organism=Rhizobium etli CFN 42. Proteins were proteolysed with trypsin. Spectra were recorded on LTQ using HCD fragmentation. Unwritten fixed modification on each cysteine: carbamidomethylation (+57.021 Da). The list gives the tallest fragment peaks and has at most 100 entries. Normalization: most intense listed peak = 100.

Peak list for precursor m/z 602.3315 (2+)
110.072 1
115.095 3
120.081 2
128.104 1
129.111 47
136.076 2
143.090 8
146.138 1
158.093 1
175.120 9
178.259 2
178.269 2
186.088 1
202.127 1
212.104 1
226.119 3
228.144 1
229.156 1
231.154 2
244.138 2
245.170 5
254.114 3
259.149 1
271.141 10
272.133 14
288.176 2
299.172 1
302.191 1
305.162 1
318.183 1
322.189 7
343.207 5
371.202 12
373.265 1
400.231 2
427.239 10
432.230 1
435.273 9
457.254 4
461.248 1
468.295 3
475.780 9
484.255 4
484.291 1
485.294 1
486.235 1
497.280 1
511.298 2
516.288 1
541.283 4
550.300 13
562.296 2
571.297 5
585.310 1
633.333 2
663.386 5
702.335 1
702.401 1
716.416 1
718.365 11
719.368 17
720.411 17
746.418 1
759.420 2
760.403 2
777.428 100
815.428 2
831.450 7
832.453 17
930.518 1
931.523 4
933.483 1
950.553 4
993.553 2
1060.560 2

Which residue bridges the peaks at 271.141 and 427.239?
A residue mass of 156.101, that of arginine (R), matches the observed gap of 156.098.

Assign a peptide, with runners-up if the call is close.
QAARGGIDLFR
Estimated probability: 99%

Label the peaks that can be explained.
120.081 (imm F), 158.093 (y1-17), 175.120 (y1), 228.144 (int(AR)), 254.114 (b3-17), 271.141 (b3), 305.162 (y2-17), 322.189 (y2), 427.239 (b4), 435.273 (y3), 541.283 (b6), 550.300 (y4), 663.386 (y5), 702.401 (y6-18), 720.411 (y6), 759.420 (y7-18), 760.403 (y7-17), 777.428 (y7)

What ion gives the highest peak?
The signal at m/z 777.428 is annotated y7: the last 7 residues (GGIDLFR), charge 1+.

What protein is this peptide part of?
Pyruvate carboxylase (GGE46_002089, A0A7W6ZGK7), residues 642 to 652.

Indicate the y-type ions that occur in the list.
y1, y2, y3, y4, y5, y6 and y7.

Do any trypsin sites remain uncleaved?
1 left uncut: after R4.